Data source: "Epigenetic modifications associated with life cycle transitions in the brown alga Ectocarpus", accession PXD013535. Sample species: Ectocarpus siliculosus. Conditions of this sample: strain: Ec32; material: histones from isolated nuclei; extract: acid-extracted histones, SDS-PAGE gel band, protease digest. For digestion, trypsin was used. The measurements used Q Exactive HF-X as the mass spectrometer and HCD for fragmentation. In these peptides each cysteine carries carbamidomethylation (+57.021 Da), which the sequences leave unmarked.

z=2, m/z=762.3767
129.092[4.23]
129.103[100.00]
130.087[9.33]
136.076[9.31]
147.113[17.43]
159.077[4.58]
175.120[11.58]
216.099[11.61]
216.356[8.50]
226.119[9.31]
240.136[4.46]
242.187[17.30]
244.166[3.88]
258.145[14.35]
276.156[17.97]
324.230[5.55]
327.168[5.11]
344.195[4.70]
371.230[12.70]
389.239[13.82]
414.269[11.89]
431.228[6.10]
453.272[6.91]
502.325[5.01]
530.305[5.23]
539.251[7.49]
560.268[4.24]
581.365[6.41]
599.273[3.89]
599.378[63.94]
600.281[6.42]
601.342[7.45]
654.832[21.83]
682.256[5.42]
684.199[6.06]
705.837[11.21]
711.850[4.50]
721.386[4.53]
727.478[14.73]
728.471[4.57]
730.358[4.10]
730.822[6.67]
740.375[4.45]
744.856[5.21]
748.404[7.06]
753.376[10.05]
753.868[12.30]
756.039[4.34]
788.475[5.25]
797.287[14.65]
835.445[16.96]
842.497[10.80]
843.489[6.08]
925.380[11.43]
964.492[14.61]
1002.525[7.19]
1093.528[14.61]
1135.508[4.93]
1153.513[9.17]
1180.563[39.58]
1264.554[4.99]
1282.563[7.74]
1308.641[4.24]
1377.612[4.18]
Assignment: TNKSEESFAANVAR
Estimated probability: 99%
Formula: C63H102N20O24; Calculated mass: 1522.7376 Da; Explained intensity: 28%; Source protein: 60S ribosomal protein L13 (Esi_0084_0036, D7G7K6); Protein positions: 101-114; Protein's organism: Ectocarpus siliculosus; Measured neutral mass: 1522.739 Da
Explained peaks: {"175.12": "y1+", "530.31": "y5+", "601.34": "y6+", "748.40": "y7+", "835.45": "y8+", "964.49": "y9+", "1093.53": "y10+", "1180.56": "y11+", "1308.64": "y12+", "654.83": "y12++", "711.85": "y13++", "216.10": "b2+", "344.20": "b3+", "431.23": "b4+", "560.27": "b5+", "327.17": "b3-NH3+", "753.38": "precursor-H2O++", "753.87": "precursor-NH3++"}